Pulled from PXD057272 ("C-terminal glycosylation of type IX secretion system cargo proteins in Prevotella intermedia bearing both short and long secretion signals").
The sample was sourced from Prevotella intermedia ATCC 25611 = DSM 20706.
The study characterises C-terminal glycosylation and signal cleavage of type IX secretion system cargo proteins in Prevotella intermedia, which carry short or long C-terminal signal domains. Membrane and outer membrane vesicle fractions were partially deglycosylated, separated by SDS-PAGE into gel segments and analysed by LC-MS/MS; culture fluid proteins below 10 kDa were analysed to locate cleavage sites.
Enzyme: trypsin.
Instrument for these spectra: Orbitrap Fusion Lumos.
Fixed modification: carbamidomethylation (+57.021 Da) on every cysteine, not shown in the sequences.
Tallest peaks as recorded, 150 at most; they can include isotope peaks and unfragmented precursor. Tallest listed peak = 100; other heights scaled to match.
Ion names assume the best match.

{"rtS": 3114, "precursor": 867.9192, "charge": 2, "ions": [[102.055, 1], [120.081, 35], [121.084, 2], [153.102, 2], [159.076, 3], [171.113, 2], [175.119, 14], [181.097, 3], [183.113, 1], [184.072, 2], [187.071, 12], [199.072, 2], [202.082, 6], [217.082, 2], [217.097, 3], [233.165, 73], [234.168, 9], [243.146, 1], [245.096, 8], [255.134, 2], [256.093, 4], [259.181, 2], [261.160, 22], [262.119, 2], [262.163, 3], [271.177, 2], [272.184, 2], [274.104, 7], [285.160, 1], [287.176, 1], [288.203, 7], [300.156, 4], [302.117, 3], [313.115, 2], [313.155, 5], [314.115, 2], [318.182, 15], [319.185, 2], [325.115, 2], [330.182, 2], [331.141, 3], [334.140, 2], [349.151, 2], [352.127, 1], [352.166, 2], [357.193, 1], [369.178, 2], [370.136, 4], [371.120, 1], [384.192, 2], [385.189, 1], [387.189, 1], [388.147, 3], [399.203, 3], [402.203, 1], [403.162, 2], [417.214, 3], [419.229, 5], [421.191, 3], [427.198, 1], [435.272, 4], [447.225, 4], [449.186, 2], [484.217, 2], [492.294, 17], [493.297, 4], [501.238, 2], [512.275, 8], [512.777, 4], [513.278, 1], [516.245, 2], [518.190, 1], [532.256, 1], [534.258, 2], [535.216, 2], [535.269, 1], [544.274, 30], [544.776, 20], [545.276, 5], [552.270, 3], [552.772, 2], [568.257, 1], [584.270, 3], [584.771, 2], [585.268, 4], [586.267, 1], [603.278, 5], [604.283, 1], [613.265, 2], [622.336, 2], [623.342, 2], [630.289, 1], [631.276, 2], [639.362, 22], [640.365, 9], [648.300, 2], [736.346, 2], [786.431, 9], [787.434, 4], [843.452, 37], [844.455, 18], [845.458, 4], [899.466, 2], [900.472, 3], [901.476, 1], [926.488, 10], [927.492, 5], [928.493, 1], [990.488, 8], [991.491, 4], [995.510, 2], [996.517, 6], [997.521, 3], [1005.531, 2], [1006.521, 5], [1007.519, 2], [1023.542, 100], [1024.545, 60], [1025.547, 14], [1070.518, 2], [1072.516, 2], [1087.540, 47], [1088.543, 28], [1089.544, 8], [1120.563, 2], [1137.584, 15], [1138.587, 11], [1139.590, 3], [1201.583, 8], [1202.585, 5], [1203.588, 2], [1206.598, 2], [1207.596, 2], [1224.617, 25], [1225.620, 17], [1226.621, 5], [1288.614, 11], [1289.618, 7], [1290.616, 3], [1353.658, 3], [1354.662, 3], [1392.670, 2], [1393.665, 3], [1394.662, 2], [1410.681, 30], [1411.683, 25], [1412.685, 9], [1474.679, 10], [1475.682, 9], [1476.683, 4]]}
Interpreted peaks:
- y1, 175.119
- y2, 288.203
- y3, 435.272
- y4, 492.294
- y5, 639.362
- y6, 786.431
- y7, 843.452
- y8, 990.488
- y9, 1087.540
- y9 2+, 544.274
- y10, 1201.583
- y11, 1288.614
- y13, 1474.679
- b2, 261.160
- b3, 318.182
- b4, 447.225
- b5, 534.258
- b6, 648.300
- y2-NH3, 271.177
- y5-NH3, 622.336
- y8-CH4SO, 926.488
- y9-CH4SO, 1023.542
- y9-NH3, 1070.518
- y9-CH4SO 2+, 512.275
- y10-CH4SO, 1137.584
- y11-CH4SO, 1224.617
- y12-CH4SO, 1353.658
- y13-CH4SO, 1410.681
- b5-H2O, 516.245
- b6-H2O, 630.289
- b6-NH3, 631.276
- a2, 233.165
- a4, 419.229
- internal-GE-CO, 159.076
- internal-IG, 171.113
- internal-SN-H2O, 184.072
- internal-GE, 187.071
- internal-ES-H2O, 199.072
- internal-SN, 202.082
- internal-ES, 217.082
- internal-PM[+15.9949], 245.096
- internal-GES-H2O, 256.093
- internal-GES, 274.104
- internal-IGE, 300.156
- internal-PM[+15.9949]G, 302.117
- internal-GFF, 352.166
- internal-IGES, 387.189
- internal-GESN, 388.147
- internal-PM[+15.9949]GF, 449.186
- E immonium, 102.055
- F immonium, 120.081
- F immonium iso1, 121.084
- a2 iso1, 234.168
- b2 iso1, 262.163
- b3 iso1, 319.185
- y4 iso1, 493.297
- y9-CH4SO 2+ iso1, 512.777
- y9-CH4SO 2+ iso2, 513.278
- y9 2+ iso1, 544.776
- y9 2+ iso2, 545.276
- y5-NH3 iso1, 623.342
- y5 iso1, 640.365
- y6 iso1, 787.434
- y7 iso1, 844.455
- y7 iso2, 845.458
- y8-CH4SO iso1, 927.492
- y8-CH4SO iso2, 928.493
- y8 iso1, 991.491
- y9-CH4SO iso1, 1024.545
- y9-CH4SO iso2, 1025.547
- y9 iso1, 1088.543
- y9 iso2, 1089.544
- y10-CH4SO iso1, 1138.587
- y10-CH4SO iso2, 1139.590
- y10 iso1, 1202.585
- y10 iso2, 1203.588
- y11-CH4SO iso1, 1225.620
- y11-CH4SO iso2, 1226.621
- y11 iso1, 1289.618
- y11 iso2, 1290.616
- y12-CH4SO iso1, 1354.662
- y13-CH4SO iso1, 1411.683
- y13-CH4SO iso2, 1412.685
- y13 iso1, 1475.682
- y13 iso2, 1476.683
Candidate sequences: {"FIGESNPM[+15.9949]GFFGFIR": "firm"}
Mods: oxidation on M8
Formula: C82H115N19O21S
Calculated monoisotopic mass: 1733.8236 Da
Error: +0.2 ppm
Backbone bonds with an ion: 13 of 14
Neutral mass: 1733.824 Da
Order not shown by the fragments: F1-I2